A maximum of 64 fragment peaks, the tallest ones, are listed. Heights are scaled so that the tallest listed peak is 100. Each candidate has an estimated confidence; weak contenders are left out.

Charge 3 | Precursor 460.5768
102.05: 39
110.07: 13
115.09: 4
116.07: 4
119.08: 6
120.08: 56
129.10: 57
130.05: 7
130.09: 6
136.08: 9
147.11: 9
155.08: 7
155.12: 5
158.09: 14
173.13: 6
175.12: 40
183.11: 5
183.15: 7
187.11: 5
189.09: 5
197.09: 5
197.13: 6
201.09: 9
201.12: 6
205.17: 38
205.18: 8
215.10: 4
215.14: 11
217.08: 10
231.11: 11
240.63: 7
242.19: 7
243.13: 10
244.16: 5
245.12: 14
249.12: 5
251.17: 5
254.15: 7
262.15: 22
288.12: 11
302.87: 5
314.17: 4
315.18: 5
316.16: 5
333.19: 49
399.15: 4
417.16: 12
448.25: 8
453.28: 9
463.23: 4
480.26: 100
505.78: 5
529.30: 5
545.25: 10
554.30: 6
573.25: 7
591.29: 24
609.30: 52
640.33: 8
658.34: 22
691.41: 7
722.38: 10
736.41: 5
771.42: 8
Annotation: 175.12 (y1); 262.15 (y2); 333.19 (y3); 480.26 (y4); 240.63 (y4^2); 609.30 (y5); 722.38 (y6); 242.19 (b2); 529.30 (b5); 658.34 (b6); 771.42 (b7); 158.09 (y1-NH3); 245.12 (y2-NH3); 315.18 (y3-H2O); 316.16 (y3-NH3); 463.23 (y4-NH3); 591.29 (y5-H2O); 640.33 (b6-H2O); 189.09 (internal SE-CO); 201.09 (internal EA); 215.14 (internal EL-CO); 217.08 (internal SE); 243.13 (internal EL); 288.12 (internal SEA); 314.17 (internal AEL); 417.16 (internal SEAE); 102.05 (imm. E); 120.08 (imm. F)
Ranked matches: {"IKSEAELEFASR": "98%"}
PTMs: none
Elemental formula: C60H98N16O21
Monoisotopic mass: 1378.7092 Da
Intensity explained: 64%
Bonds covered: 8 of 11
Order taken from the database: I1-K2, S3-A5

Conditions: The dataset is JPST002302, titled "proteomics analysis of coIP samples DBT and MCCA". Sample origin: Mus musculus. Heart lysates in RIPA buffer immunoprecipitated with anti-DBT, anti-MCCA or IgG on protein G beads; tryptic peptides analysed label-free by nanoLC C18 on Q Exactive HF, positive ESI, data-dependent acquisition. Sample details: genotype: wild type; treatment: anti-MCCA antibody pull-down. Protease used: trypsin. Precursors were fragmented using HCD.